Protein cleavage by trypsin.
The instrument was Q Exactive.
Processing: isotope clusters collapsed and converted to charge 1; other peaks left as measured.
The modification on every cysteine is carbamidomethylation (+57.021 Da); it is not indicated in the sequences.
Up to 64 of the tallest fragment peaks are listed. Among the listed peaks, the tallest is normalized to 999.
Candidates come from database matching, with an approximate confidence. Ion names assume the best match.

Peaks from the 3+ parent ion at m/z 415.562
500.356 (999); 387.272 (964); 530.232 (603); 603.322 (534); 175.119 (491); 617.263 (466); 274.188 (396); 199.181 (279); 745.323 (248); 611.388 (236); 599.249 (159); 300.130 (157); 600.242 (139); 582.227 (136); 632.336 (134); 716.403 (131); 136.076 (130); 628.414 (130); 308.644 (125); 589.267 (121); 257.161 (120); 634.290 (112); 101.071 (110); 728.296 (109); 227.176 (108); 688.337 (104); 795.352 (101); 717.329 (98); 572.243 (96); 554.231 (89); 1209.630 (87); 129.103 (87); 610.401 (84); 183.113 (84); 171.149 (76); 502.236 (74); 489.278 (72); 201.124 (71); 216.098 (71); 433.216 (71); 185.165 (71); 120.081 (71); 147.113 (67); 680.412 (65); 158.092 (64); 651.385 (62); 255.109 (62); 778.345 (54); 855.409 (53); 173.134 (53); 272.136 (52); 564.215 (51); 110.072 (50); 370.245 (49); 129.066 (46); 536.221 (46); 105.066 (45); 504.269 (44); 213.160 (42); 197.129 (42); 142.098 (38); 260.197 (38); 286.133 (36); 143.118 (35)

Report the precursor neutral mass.
1243.664 Da, the result of (m/z minus 1.00728) times 3.

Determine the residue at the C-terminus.
Arginine, written R.

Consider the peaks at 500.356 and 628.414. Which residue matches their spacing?
Observed difference: 128.058. Matching residue: glutamine (Q). Residue mass: 128.059.

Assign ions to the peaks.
[(101.071, "Imm-Q"), (158.092, "y1-NH3"), (175.119, "y1"), (185.165, "internal-LV-CO"), (199.181, "internal-LL-CO"), (213.160, "internal-LV"), (216.098, "internal-SQ"), (227.176, "internal-LL"), (255.109, "b2-NH3"), (257.161, "y2-NH3"), (272.136, "b2"), (274.188, "y2"), (300.130, "b6-H2O++"), (370.245, "y3-NH3"), (387.272, "y3"), (500.356, "y4"), (502.236, "a5"), (530.232, "b5"), (589.267, "a6"), (599.249, "b6-H2O"), (600.242, "b6-NH3"), (611.388, "y5-NH3"), (617.263, "b6"), (628.414, "y5"), (717.329, "a7"), (728.296, "b7-NH3"), (745.323, "b7")]

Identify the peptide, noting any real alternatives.
DRGSNSQLLVR, 0.99

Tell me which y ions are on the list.
y1, y2, y3, y4 and y5.

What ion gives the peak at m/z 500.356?
The m/z 500.356 peak is y4, meaning the last 4 residues (LLVR), charge 1+.

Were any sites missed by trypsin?
n = 1; after R2.